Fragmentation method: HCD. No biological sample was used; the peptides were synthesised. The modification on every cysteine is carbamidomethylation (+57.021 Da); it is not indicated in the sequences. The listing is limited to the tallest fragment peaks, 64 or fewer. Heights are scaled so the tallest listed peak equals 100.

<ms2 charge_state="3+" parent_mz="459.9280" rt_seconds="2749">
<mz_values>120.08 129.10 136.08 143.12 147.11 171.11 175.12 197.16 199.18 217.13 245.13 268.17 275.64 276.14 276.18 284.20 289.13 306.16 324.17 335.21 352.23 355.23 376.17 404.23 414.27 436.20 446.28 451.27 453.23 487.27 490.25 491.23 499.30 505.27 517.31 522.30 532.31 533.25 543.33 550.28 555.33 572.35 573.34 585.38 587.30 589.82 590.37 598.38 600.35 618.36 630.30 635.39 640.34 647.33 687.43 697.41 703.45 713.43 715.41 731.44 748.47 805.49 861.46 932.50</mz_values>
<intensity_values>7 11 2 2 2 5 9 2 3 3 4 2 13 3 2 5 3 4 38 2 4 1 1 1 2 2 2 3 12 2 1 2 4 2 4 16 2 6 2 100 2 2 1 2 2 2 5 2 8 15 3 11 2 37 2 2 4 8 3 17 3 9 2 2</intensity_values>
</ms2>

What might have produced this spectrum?
1. LGFKATLPPFMR, 99%

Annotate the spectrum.
175.12,y1
306.16,y2
453.23,y3
550.28,y4
275.64,y4++
647.33,y5
324.17,y5++
861.46,y7
932.50,y8
171.11,b2
446.28,b4
517.31,b5
618.36,b6
731.44,b7
289.13,y2-NH3
436.20,y3-NH3
533.25,y4-NH3
630.30,y5-NH3
499.30,b5-H2O
600.35,b6-H2O
713.43,b7-H2O
143.12,a2
703.45,a7
217.13,internal-PF-CO
245.13,internal-PF
376.17,internal-PFM
404.23,internal-GFKA
414.27,internal-KATL
120.08,F immonium

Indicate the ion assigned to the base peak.
At m/z 550.28 the ion is y4, which denotes the last 4 residues (PFMR), charge 1+.

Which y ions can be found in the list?
y1, y2, y3, y4, y5, y7 and y8.